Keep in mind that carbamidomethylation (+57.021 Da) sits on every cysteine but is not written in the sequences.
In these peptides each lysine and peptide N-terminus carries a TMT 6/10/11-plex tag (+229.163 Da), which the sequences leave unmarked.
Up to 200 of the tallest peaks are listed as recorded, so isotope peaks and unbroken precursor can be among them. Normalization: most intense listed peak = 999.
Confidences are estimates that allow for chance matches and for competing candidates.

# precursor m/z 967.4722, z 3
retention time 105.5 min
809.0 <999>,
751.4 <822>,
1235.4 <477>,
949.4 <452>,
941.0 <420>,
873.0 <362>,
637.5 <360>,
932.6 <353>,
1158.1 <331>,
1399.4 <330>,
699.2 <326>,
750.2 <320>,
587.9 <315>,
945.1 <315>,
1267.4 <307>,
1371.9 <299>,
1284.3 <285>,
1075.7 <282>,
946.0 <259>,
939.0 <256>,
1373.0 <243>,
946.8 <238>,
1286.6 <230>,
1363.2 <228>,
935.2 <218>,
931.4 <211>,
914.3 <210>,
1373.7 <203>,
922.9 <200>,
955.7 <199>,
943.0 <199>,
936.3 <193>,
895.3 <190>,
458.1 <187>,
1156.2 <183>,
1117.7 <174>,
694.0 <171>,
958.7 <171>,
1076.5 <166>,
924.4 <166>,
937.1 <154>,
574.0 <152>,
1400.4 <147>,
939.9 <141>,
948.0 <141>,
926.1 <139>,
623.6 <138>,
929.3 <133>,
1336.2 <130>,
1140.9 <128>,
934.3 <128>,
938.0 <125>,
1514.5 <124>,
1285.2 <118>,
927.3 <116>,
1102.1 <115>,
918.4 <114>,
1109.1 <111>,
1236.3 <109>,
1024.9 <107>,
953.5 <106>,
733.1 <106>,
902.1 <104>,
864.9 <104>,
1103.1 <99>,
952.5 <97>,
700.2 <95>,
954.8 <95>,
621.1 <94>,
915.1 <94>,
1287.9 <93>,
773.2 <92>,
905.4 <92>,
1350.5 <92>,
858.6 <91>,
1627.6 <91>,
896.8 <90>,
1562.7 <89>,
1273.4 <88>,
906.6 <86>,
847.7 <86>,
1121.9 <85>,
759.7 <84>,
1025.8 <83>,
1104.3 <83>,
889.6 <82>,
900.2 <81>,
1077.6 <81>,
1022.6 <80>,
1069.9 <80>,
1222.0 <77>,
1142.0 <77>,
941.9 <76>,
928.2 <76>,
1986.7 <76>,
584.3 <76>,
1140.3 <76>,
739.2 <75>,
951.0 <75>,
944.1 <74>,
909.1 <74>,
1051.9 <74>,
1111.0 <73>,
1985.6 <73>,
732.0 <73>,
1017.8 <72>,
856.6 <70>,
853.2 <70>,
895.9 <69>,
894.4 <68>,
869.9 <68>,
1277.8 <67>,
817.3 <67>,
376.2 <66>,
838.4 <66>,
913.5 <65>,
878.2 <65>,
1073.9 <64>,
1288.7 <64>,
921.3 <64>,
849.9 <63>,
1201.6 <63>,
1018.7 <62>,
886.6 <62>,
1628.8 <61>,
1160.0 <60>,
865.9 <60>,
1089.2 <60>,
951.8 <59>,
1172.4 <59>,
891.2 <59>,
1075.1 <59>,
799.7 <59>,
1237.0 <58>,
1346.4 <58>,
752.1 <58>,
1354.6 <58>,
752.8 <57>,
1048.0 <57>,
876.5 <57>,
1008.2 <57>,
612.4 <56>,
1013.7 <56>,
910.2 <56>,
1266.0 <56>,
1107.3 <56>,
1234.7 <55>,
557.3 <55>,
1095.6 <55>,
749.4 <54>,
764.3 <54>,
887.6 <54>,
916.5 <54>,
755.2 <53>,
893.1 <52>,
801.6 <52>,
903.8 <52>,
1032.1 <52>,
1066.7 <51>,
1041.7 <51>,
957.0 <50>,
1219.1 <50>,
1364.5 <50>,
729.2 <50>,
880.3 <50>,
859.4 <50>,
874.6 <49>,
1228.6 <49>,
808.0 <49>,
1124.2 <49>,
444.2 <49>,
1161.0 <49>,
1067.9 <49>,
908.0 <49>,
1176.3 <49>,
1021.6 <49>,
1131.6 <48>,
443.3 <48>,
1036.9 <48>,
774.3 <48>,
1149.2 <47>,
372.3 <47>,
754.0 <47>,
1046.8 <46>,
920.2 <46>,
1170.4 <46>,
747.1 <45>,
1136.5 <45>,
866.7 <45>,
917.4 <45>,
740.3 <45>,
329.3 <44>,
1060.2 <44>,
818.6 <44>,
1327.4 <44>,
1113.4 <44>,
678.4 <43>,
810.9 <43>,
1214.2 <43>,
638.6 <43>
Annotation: {"621.1": "y5", "750.2": "y6", "1156.2": "y9", "1284.3": "y10", "1399.4": "y11", "1514.5": "y12", "1627.6": "y13", "945.1": "y15++", "1172.4": "y17++", "1222.0": "y18++", "1286.6": "y19++", "458.1": "b2", "557.3": "b3", "914.3": "b4", "587.9": "b6++", "637.5": "b7++", "694.0": "b8++", "751.4": "b9++", "809.0": "b10++", "873.0": "b11++", "1076.5": "b14++", "1140.9": "b15++", "733.1": "y6-NH3", "1285.2": "y10 13C", "1400.4": "y11 13C", "1628.8": "y13 13C"}
Best hit: VEVKPYVLDDQMCDECQGTR
How sure: very high, 99%
Other contenders: n/a
Molecular formula: C116[13C]8H200N30[15N]2O41S3 | Calculated mass: 2899.3920 Da | Explained intensity: 27% | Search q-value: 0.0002 | Protein's organism: Homo sapiens | Order taken from the database: M12-D14, C16-R20

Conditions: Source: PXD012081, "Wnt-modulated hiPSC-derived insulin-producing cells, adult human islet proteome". Biological source: Homo sapiens. The sample: run type: fraction series; material: hiPSC-derived pancreatic endocrine cells and adult pancreatic islets (mixed in TMT pool); extract: basic pH reversed-phase peptide fraction. Digestion: trypsin. Spectra were recorded on Orbitrap Fusion using CID fragmentation. Fragment m/z values are accurate only to about 0.5.